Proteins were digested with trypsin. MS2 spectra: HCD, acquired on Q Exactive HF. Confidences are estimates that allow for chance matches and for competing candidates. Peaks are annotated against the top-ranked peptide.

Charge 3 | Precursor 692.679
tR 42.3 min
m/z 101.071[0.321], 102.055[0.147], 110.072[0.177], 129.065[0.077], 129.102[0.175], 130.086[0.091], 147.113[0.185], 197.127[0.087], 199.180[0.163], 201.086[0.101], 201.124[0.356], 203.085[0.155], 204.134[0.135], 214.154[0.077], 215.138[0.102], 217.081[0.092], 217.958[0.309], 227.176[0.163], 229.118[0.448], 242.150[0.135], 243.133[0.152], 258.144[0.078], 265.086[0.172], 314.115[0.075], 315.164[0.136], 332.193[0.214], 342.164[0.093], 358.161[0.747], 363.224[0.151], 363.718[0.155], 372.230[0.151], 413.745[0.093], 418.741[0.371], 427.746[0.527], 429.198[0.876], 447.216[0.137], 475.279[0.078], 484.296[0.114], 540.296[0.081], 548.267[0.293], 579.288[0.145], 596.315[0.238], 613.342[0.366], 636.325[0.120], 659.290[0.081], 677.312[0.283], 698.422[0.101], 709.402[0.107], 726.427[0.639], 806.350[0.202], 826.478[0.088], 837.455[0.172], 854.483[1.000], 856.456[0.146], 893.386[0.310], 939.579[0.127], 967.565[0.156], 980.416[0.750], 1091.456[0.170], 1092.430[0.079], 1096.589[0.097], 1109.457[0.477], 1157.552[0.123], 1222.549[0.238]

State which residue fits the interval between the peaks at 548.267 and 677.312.
The residue matching the gap of 129.045 is glutamate (E), residue mass 129.043.

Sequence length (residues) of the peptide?
It contains 19 residues.

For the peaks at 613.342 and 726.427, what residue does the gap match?
The spacing of 113.085 matches leucine or isoleucine (L/I), whose residue mass is 113.084.

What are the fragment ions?
147.113 -> y1; 204.134 -> y2; 332.193 -> y3; 447.216 -> y4; 548.267 -> y5; 677.312 -> y6; 806.350 -> y7; 893.386 -> y8; 980.416 -> y9; 1109.457 -> y10; 1222.549 -> y11; 242.150 -> b2; 613.342 -> b6; 726.427 -> b7; 363.718 -> b7 2+; 854.483 -> b8; 427.746 -> b8 2+; 967.565 -> b9; 129.102 -> y1-H2O; 130.086 -> y1-NH3; 315.164 -> y3-NH3; 1091.456 -> y10-H2O; 1092.430 -> y10-NH3; 596.315 -> b6-NH3; 709.402 -> b7-NH3; 837.455 -> b8-NH3; 418.741 -> b8-H2O 2+; 475.279 -> b9-H2O 2+; 540.296 -> b10-NH3 2+; 101.071 -> a1; 214.154 -> a2; 939.579 -> a9; 129.065 -> int. GA; 215.138 -> int. IE-CO; 217.081 -> int. ES; 243.133 -> int. IE; 102.055 -> imm E

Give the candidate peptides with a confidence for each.
QLRSGALQIESSEETDQGK (prob. 0.99)

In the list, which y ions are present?
y1, y2, y3, y4, y5, y6, y7, y8, y9, y10 and y11.

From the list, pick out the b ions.
b2, b6, b7, b8 and b9.